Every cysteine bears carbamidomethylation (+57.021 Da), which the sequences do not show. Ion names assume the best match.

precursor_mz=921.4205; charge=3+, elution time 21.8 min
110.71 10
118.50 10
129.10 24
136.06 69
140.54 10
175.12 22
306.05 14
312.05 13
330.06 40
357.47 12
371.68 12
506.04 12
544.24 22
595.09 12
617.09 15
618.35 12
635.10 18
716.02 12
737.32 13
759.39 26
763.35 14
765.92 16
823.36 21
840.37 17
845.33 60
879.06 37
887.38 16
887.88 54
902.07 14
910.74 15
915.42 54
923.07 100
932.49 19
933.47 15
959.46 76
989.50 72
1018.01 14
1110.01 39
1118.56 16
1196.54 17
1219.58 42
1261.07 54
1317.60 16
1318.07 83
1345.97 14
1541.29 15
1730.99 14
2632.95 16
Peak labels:
m/z 175.12: y(1)
m/z 544.24: b(5)
m/z 618.35: y(5)
m/z 845.33: b(8)
m/z 887.38: b(17)++
m/z 915.42: prec-H2O+++
m/z 932.49: y(9)
m/z 959.46: y(19)++
m/z 989.50: y(10)
m/z 1110.01: y(22)++
m/z 1118.56: y(11)
m/z 1219.58: y(12)
m/z 1317.60: y(26)++
Top candidate: KDQGDGEDSRSPEAATEGGAGEVSKER
ID confidence: 90%
Competing matches: none found
Molecular formula: C108H176N36O49; Cleavages seen: 9 of 26; Species: Homo sapiens; Observed mass: 2761.240 Da

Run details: Sample source (organism): Homo sapiens. Experimental condition: extract: whole proteome; method: triplex SILAC (light/medium/heavy), basic reversed-phase fractionation, Q Exactive; silac mix: light lenalidomide 1 uM, medium lenalidomide 10 uM, heavy DMSO; fraction: 04. The digest was prepared with trypsin. Fragment ions were generated by HCD.